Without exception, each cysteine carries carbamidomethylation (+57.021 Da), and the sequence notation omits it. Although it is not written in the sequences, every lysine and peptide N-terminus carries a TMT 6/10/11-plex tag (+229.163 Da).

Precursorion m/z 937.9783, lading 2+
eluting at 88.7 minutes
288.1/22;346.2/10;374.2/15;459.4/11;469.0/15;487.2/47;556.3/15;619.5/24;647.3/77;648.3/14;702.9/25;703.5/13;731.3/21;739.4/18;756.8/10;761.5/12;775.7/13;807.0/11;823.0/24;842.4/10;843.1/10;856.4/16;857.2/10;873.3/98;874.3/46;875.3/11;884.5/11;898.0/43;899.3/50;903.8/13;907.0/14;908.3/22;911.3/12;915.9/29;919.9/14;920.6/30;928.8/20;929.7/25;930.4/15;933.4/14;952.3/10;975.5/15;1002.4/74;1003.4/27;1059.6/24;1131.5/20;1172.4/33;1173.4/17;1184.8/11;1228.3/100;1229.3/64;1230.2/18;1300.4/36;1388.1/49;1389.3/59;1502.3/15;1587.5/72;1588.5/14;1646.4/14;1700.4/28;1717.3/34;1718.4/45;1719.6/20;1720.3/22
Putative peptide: GSICPEEGIGAGTELR [0.99]
PTMs: only the fixed ones; Molecular formula: C75[13C]4H132N21[15N]O28S; Calculated monoisotopic mass: 1873.9407 Da; Mass error: +0.7 ppm; Backbone bonds with an ion: 7 of 15; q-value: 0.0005; Protein: Matrilin-4 (Matn4, O89029); Protein positions: 565-580; Organism: Mus musculus; Measured neutral mass: 1873.942 Da
What each peak is: y2 (288.1), a2 (346.2), b2 (374.2), a3 (459.4), b3-H2O (469.0), b3 (487.2), b4 (647.3), b4 iso1 (648.3), y9 or b6 (873.3), p-H2O^2 (928.8), y10 or b7 (1002.4), y11 (1131.5), b9 (1172.4), b9 iso1 (1173.4), y12 (1228.3), y12 iso1 (1229.3), b11 (1300.4), b14 (1587.5)

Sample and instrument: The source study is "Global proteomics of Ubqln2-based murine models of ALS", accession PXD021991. The study covers Homo sapiens and Mus musculus. Experimental condition: material: hippocampus; tmt channels: Ubqln2 knockout and wild type littermates mixed; method: TMT10-plex SPS-MS3, Orbitrap Fusion; fraction: 8. The enzyme used for digestion was trypsin. Fragment ions were generated by CID. MS2 resolution: low (0.5 m/z tolerance).